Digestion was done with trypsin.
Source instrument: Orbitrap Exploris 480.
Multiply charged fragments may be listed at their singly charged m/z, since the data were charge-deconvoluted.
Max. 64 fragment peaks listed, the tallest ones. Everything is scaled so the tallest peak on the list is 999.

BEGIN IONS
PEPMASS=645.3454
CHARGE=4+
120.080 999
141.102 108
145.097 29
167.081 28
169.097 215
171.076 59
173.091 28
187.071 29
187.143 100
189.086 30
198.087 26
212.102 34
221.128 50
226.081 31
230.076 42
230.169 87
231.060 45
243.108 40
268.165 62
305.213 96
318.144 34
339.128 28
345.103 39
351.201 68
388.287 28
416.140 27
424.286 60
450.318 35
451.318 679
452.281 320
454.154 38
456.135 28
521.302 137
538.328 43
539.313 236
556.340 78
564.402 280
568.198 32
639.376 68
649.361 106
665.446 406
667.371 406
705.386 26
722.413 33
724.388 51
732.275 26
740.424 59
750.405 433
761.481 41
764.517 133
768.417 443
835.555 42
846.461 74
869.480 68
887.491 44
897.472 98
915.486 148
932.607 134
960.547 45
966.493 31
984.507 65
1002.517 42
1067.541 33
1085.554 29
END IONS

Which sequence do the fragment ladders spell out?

Precursor m/z = 645.3454, charge = 4+, neutral mass = 2577.352 Da.

y ions: C-terminus first, starting mass water plus a proton (19.018):
y1 451.318: +432.300 = K(+304.21)
y2 564.402: +113.084 = L/I
y3 665.446: +101.044 = T
y4 764.517: +99.071 = V
y5 835.555: +71.038 = A
y6 932.607: +97.052 = P
Subtract the last y ion from the whole peptide (MH+): 1645.75 = a gap that this step does not resolve

b series, read from the N-terminus, beginning at a proton (1.007):
b1 452.281: +451.274 = F with the terminal +304.21
b2 539.313: +87.032 = S
b3 667.371: +128.058 = Q
b4 768.417: +101.046 = T
b5 915.486: +147.069 = F
b6 1002.517: +87.031 = S

Between the cleavages of b 1002.517 and y 932.607, by the precursor mass: 644.24 = a gap that this step does not resolve

So far the sequence reads (+304.21)-FSQTFS[gap 644.24]PAVTLK(+304.21), with masses in place of the unread parts. Leu and Ile weigh the same, so both are written L.

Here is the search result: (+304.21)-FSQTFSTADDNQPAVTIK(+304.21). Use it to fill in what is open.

TADDNQ weighs 644.240, for the gap of 644.24.
The whole peptide comes to 2577.357 Da, against 2577.352 measured.

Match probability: 99%
Fragment ions: immonium F 120.080, internal-PA-CO 141.102, internal-TA-CO 145.097, internal-PA 169.097, internal-ST-H2O 171.076, internal-TA 173.091, internal-AD 187.071, internal-ST 189.086, internal-DN 230.076, internal-DD 231.060, internal-NQ 243.108, internal-PAV 268.165, tag ion 305.213, internal-DDN 345.103, internal-ADDN 416.140, a1 424.286, y1 451.318, b1 452.281, b2-H2O 521.302, b2 539.313, y2 564.402, a3 639.376, b3-H2O 649.361, y3 665.446, b3 667.371, a4 740.424, b4-H2O 750.405, y4 764.517, b4 768.417, y5 835.555, a5 887.491, b5-H2O 897.472, b5 915.486, y6 932.607, b6-H2O 984.507, b6 1002.517, b7-H2O 1085.554